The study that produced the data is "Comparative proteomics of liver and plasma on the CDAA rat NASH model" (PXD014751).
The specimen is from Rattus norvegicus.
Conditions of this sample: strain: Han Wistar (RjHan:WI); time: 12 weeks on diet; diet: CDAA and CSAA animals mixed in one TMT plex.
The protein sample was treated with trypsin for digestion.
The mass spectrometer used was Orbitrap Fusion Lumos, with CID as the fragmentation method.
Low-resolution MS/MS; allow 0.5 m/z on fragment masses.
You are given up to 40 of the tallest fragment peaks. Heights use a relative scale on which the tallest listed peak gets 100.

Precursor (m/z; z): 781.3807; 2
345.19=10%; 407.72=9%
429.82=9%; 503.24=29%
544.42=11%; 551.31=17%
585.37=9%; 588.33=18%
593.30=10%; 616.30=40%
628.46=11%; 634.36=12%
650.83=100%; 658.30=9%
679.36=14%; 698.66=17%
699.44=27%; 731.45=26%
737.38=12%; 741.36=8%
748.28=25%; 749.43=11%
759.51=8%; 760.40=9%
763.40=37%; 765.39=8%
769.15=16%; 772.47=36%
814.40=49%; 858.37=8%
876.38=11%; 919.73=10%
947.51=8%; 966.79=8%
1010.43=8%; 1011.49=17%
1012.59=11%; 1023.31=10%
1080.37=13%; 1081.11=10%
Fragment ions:
- 748.28: y6
- 699.44: b4
- 814.40: b5
- 650.83: b9(2+)
- 772.47: p-H2O(2+)
- 749.43: y6+i
Peptide call: (+229.16)-RVVDDWANDGW 0.98
Mods: a TMT 6/10/11-plex tag on the N-terminus
Formula: C67[13C]4H101N18[15N]O21
Error: -3.6 ppm
Matched intensity: 35%
Bond coverage: 3 of 10
Species: Rattus norvegicus
Measured neutral mass: 1560.747 Da